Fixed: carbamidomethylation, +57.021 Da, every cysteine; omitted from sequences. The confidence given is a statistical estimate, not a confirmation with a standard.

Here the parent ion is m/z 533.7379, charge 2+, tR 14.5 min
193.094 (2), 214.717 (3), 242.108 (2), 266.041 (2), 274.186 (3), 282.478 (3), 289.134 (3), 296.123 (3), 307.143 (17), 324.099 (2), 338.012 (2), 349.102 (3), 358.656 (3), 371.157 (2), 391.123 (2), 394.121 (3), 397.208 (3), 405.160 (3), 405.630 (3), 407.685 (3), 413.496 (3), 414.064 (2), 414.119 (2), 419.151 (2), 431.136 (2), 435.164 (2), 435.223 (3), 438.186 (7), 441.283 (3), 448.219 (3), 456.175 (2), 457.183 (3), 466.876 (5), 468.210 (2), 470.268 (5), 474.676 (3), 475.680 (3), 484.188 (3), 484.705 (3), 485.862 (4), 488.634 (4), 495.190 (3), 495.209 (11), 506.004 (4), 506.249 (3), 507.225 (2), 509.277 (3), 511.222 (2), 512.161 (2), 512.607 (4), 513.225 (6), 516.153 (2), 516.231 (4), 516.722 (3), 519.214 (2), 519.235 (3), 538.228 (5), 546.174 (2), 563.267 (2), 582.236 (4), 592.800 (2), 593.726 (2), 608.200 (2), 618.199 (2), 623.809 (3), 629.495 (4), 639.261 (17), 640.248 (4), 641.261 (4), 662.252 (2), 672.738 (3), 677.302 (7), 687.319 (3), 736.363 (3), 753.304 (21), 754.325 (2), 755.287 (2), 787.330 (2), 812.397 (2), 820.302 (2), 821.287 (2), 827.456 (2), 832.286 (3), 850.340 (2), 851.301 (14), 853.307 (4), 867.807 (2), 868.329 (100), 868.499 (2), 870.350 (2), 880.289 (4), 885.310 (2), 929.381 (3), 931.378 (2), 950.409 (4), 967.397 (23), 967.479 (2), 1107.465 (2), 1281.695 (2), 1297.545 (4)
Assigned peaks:
| m/z | ion |
|---|---|
| 289.134 | y2-H2O |
| 307.143 | y2 |
| 349.102 | int. GMC |
| 438.186 | y3 |
| 468.210 | b5-NH3 |
| 495.209 | y4 |
| 582.236 | y5 |
| 639.261 | y6 |
| 753.304 | y7 |
| 851.301 | y8-NH3 |
| 868.329 | y8 |
| 967.397 | y9 |
Possible sequences:
* VVDNGSGMCK (prob. 99%)
Modifications: only the fixed ones
Elemental formula: C41H71N13O16S2
Monoisotopic mass: 1065.4583 Da
Error: +2.7 ppm
Intensity explained: 47%
Measured neutral mass: 1065.461 Da
Cleavage: one end was not made by the enzyme
Order taken from the database: C9-K10

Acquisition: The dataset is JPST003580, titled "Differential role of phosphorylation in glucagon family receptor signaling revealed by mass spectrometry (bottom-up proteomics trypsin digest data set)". This sample is of Homo sapiens origin. Sample details: strain: FreeStyle 293-F; material: cells; treatment: biotinylated GCGR antagonist; dose: 1 µM; time: 10 min. The peptides result from digestion with trypsin.